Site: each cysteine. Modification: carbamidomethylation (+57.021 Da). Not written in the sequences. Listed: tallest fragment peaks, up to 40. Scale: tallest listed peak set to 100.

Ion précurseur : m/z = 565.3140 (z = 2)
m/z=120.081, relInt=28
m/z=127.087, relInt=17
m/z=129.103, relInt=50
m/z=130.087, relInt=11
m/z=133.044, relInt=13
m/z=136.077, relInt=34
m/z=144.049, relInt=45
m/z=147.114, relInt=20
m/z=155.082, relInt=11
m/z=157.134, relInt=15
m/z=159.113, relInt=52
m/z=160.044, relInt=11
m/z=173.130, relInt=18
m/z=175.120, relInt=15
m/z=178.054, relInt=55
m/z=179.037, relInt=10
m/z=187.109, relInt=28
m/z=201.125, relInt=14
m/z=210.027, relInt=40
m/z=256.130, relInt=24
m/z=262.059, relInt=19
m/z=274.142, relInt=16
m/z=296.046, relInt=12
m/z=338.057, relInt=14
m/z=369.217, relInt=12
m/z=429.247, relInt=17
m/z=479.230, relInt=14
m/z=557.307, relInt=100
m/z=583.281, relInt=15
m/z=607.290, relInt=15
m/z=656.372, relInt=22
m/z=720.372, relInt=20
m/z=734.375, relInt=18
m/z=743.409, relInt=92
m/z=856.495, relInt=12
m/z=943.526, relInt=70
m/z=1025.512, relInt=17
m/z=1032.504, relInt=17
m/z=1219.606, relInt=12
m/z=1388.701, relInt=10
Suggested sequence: SVSISVPSTPR
Probability: 0.99
Could also be: none close
Mods: none; Molecular formula: C48H84N14O17; Theoretical neutral mass: 1128.6139 Da; Intensity explained: 46%; Backbone bonds with an ion: 6 of 10; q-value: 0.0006; Protein's organism: Homo sapiens; Observed mass: 1128.613 Da
Interpreted peaks:
mz,ion
159.113,a2
173.130,internal SI-CO
175.120,y1
187.109,b2
201.125,internal SI
256.130,b3-H2O
274.142,b3
369.217,b4-H2O
557.307,y5
656.372,y6
743.409,y7
856.495,y8
943.526,y9

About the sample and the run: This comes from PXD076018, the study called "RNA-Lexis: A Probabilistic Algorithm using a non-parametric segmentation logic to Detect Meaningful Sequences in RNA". Sample: Homo sapiens. Enzyme: trypsin. MS/MS acquired on Orbitrap Exploris 480. Charge deconvolution was applied to those fragments whose charge was readable.